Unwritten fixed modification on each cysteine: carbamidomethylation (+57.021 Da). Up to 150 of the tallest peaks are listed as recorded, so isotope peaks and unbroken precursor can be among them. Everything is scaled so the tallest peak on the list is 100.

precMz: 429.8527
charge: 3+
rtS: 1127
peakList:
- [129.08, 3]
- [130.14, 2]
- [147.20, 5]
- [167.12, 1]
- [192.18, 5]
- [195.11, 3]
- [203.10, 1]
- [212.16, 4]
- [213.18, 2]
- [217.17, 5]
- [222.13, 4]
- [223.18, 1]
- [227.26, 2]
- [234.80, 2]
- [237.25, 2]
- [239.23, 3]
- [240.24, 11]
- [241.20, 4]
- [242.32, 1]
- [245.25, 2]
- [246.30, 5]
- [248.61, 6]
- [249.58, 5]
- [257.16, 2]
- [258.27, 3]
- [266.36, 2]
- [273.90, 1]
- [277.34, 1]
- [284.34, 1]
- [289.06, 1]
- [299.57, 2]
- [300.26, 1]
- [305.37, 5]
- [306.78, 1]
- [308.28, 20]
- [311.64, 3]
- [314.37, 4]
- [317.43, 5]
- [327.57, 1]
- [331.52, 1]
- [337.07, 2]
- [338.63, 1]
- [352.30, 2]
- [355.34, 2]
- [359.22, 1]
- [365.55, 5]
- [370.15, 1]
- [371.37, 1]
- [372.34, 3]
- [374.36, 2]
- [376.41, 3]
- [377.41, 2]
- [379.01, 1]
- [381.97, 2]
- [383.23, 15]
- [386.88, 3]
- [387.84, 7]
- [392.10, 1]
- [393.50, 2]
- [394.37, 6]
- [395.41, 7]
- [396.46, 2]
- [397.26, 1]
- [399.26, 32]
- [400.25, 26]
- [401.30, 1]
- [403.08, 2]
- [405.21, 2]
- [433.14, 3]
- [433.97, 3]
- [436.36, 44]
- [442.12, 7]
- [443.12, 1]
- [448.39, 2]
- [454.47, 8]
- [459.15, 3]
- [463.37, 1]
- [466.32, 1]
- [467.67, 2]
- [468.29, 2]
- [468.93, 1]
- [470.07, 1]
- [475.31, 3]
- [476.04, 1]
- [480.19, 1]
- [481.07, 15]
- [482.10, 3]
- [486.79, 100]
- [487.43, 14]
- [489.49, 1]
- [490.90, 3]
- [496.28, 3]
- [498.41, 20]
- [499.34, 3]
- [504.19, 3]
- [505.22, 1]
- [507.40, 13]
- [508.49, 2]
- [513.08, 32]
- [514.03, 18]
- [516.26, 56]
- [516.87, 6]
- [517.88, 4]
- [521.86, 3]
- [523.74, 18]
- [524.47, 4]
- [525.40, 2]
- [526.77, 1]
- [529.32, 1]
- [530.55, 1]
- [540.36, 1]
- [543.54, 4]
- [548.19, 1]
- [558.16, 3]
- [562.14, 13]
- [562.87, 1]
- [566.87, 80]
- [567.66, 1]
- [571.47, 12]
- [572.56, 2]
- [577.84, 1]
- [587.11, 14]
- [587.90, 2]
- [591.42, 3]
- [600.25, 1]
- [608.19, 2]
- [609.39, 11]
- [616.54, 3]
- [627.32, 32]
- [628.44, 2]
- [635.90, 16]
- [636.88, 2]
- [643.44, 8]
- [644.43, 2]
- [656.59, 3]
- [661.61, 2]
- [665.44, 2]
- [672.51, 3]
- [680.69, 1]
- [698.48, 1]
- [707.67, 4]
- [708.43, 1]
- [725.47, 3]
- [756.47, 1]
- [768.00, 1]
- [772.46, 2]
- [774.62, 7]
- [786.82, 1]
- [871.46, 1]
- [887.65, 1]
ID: DFSYNYFGFK
Match confidence: 0.50
Also possible: -
Precursor neutral mass: 1286.536 Da
Assigned peaks:
ion	m/z
y1	147.20
y4	498.41
y9^2	587.11
b5	627.32
b9^2	571.47
b4 or y8^2	513.08
y4 13C	499.34
b5 13C	628.44

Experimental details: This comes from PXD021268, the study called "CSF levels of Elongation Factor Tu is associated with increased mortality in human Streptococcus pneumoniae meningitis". The sample is from Homo sapiens. Recorded for this sample: material: cerebrospinal fluid; clinical group: pneumococcal meningitis; time: hospital admission, before antibiotics. Proteins were proteolysed with trypsin. Mass spectrometer: LTQ Orbitrap. Fragmentation method: CID. Expect fragment mass errors of up to 0.5 m/z.